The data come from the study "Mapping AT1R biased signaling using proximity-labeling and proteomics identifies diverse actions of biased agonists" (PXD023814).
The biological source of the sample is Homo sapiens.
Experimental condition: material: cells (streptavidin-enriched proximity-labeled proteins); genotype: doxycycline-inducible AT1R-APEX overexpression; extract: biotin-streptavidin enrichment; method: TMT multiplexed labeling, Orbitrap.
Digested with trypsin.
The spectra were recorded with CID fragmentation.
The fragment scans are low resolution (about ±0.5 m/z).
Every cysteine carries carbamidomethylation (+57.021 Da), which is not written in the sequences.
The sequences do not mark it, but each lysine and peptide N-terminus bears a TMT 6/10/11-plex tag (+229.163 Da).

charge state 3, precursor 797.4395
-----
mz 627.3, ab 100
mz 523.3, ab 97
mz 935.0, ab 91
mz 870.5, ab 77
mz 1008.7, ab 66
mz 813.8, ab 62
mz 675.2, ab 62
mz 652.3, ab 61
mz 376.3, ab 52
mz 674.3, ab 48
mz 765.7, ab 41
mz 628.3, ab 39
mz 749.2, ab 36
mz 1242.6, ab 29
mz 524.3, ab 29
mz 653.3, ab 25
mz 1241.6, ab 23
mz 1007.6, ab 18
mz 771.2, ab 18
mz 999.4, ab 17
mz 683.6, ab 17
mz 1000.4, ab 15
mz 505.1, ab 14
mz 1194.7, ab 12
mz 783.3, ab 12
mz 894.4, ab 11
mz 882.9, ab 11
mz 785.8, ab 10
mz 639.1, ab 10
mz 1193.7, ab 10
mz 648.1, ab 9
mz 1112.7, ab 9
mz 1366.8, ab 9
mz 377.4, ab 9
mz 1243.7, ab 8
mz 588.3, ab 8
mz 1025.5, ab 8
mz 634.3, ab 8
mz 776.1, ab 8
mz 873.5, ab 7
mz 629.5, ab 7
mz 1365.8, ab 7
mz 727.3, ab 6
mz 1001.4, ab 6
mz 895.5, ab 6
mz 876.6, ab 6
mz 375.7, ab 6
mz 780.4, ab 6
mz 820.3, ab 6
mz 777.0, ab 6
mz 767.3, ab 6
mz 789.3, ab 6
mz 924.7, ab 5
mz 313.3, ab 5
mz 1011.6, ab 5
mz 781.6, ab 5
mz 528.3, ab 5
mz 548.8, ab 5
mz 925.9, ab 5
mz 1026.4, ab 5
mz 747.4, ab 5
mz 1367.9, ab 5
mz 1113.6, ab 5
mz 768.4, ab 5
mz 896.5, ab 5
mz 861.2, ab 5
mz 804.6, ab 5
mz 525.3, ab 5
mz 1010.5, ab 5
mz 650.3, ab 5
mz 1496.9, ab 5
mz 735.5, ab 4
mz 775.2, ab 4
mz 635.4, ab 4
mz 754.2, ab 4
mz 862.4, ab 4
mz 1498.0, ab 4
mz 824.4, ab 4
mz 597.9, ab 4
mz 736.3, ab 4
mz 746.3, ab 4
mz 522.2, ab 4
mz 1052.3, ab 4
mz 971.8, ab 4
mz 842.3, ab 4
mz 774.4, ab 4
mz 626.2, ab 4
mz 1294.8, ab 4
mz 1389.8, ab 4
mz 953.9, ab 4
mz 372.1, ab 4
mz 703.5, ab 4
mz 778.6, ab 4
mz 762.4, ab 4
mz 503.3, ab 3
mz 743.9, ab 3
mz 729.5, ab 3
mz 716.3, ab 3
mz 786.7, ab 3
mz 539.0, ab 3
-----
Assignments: y1 +K = 376.3, y2 +F = 523.3, y3 +E = 652.3, y4 +L = 765.7, y5 +E = 894.4, y6 +M = 1025.5, y12²⁺ = 785.8, y14²⁺ +PP = 882.9, b3 +LGQ = 528.3, b4 +V = 627.3, b8 = 1007.6, b10 +SV = 1193.7, b11 +T = 1294.8, b11²⁺ = 648.1, b12 +A = 1365.8, b13 +M = 1496.9, b13²⁺ = 749.2, b14²⁺ +E = 813.8, b16²⁺ +LE = 935.0, y3-H2O = 634.3, y4-H2O = 747.4, y5-H2O = 876.6, y10-NH3 = 1366.8, b10-H2O²⁺ = 588.3, b11-H2O²⁺ = 639.1, b12-H2O²⁺ = 674.3, b12²⁺ or y10-H2O²⁺ = 683.6, b17-H2O²⁺ or b17-NH3²⁺ = 999.4, y1 13C = 377.4, y2 13C = 524.3, b4 13C = 628.3, y3 13C = 653.3, y5 13C = 895.5, y6 13C = 1026.4, y10-NH3 13C = 1367.9, b13 13C = 1498.0
Matches:
1. LGQVPPGESVTAMELEFK | 0.99
Modifications: only the fixed ones; Precursor mass error: -0.1 ppm; Share of listed intensity explained: 60%; Bond coverage: 12 of 17; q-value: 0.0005; Source protein: Receptor-type tyrosine-protein phosphatase F (PTPRF, P10586); Residues: 1627-1644; Species: Homo sapiens